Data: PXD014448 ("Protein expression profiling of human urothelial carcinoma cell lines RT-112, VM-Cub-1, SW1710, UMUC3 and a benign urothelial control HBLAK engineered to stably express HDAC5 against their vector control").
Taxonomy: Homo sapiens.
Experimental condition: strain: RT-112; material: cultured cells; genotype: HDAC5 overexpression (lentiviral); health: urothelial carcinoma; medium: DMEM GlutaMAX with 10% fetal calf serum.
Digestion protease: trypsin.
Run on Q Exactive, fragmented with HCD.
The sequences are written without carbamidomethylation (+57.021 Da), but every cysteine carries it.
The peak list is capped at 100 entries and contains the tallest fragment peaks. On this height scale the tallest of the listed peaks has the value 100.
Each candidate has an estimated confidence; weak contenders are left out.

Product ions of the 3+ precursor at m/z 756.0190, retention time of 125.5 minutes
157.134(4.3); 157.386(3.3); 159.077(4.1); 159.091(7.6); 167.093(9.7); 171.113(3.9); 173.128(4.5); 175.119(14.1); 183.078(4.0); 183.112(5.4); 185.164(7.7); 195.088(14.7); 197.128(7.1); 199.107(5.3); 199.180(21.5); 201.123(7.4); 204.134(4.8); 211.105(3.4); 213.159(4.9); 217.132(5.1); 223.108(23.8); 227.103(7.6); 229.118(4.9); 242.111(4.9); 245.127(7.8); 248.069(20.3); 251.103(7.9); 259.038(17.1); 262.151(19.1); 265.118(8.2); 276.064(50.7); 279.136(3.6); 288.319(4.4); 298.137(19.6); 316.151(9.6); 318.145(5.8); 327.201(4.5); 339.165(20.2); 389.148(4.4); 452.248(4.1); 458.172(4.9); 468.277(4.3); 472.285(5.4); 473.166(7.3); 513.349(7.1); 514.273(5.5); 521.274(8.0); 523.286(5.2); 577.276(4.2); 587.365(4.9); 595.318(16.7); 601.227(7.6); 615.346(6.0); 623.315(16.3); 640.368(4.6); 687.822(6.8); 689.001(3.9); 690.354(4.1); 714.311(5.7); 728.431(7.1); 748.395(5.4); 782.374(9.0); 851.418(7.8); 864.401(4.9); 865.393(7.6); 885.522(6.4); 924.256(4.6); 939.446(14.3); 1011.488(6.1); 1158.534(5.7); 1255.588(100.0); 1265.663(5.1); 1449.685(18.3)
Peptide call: DCLSDLLGHPFFWTWESR (99%)
PTMs: only the fixed ones
Monoisotopic mass: 2265.0313 Da
Mass error: +1.7 ppm
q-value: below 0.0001
Source protein: 2-5A-dependent ribonuclease (RNASEL, Q05823)
Taxon: Homo sapiens
Fragment matches: imm W = 159.09; GH-CO internal = 167.09; LG internal = 171.11; LS-CO internal = 173.13; y1 = 175.12; LS-H2O internal = 183.11; GH internal = 195.09; LS internal = 201.12; DL internal = 229.12; y2-NH3 = 245.13; a2 = 248.07; y2 = 262.15; b2 = 276.06; LSD-H2O internal = 298.14; LSD internal = 316.15; b3 = 389.15; b4-H2O = 458.17; y4 = 577.28; y10-H2O 2+ = 687.82; y6 = 864.40; y15 2+ = 939.45; y8 = 1158.53; b11 = 1255.59; y11 = 1449.69